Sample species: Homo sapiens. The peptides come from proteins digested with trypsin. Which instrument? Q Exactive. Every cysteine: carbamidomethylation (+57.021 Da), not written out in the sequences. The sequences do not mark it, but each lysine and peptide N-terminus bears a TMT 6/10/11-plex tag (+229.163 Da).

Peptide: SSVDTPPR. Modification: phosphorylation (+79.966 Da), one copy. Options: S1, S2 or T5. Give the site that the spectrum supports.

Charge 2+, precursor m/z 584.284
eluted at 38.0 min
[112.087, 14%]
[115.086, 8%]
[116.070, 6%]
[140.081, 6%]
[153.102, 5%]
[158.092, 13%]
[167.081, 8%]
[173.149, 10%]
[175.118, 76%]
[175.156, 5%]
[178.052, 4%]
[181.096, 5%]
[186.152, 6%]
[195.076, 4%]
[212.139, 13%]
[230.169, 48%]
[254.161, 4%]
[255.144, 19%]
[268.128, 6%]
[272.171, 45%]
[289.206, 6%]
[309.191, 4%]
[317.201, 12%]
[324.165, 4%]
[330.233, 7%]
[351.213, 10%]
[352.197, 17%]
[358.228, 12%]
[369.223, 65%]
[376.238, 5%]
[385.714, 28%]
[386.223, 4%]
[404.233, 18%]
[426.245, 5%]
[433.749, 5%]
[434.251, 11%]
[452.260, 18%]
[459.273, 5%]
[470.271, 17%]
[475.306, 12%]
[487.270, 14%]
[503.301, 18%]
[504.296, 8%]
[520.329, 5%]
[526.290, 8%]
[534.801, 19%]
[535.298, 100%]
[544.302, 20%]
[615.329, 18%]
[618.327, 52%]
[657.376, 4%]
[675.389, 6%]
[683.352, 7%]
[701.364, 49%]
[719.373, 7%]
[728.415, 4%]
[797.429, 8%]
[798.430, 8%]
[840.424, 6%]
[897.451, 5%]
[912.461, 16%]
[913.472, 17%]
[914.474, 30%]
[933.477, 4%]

Compatible with b2+ at 404.233, b3+ at 503.301 and b4+ at 618.327: T5. Not compatible: S2. For b2+ at 404.233, b3+ at 503.301 and b4+ at 618.327, T5 gives a match and placement on S1 gives none. Assigned site T5: SSVDT(+79.97)PPR.

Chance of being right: 99%
Peak identities: 175.118 = y1+; 272.171 = y2+; 369.223 = y3+; 317.201 = b1+; 404.233 = b2+; 503.301 = b3+; 618.327 = b4+; 158.092 = y1-NH3+; 254.161 = y2-H2O+; 255.144 = y2-NH3+; 351.213 = y3-H2O+; 352.197 = y3-NH3+; 452.260 = y4-H3PO4+; 386.223 = b2-H2O+; 701.364 = b5-H3PO4+; 289.206 = a1+; 376.238 = a2+; 475.306 = a3+; 535.298 = prec-H3PO4++; 112.087 = immonium R-NH3; 230.169 = whole tag